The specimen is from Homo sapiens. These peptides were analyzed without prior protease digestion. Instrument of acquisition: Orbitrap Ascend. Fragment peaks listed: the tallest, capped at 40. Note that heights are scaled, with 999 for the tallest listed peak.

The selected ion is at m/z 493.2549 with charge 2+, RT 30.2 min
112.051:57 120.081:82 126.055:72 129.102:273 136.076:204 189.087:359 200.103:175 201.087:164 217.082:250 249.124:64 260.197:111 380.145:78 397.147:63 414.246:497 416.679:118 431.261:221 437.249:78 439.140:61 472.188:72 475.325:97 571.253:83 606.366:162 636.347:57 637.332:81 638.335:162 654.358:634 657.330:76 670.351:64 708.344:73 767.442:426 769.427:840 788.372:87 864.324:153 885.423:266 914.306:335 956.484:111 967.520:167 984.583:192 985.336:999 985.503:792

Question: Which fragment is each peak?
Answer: 260.197: y2 +KI | 475.325: y4 +SK | 606.366: y5 +M | 769.427: y6 +Y | 217.082: b2 +SE | 380.145: b3 +Y | 189.087: a2 | 985.503: p | 136.076: imm Y

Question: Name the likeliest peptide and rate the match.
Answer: SEYMSKKI
Assignment confidence: very high

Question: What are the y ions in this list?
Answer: y2, y4, y5 and y6.